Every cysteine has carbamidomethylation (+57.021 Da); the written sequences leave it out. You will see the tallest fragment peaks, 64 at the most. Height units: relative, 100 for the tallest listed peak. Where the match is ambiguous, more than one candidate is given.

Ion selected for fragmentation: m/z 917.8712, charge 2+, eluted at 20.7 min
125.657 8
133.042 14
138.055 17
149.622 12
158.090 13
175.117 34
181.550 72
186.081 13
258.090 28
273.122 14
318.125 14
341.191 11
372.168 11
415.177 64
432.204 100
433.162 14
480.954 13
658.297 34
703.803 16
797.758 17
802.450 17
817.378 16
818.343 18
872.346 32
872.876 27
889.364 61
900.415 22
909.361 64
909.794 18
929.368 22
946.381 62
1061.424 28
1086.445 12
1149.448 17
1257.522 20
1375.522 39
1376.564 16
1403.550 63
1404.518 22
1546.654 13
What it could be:
  SGQCQGRDQCPEPCR	99%
Formula: C68H111N27O27S3
Theoretical neutral mass: 1833.7305 Da
Mass error: -1.4 ppm
Share of listed intensity explained: 62%
Bonds covered: 7 of 14
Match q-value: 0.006
Order taken from the database: S1-Q3, C4-R7, P11-E12, P13-C14
Annotated peaks: 133.042 -> C(cam) immonium; 158.090 -> y1-NH3; 175.117 -> y1; 258.090 -> internal CP; 273.122 -> b3; 318.125 -> y2-NH3; 415.177 -> y3-NH3; 432.204 -> y3; 658.297 -> y5; 818.343 -> y6; 872.346 -> b8-NH3; 889.364 -> b8; 909.361 -> precursor-NH3²⁺; 929.368 -> y7-NH3; 946.381 -> y7; 1061.424 -> y8; 1257.522 -> y10-NH3; 1403.550 -> b12

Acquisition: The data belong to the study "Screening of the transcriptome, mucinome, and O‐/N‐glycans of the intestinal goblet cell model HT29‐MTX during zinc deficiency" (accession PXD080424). The sample material stems from Homo sapiens. The protease used was trypsin. Peptides were fragmented with HCD and the spectra were recorded on Orbitrap Eclipse.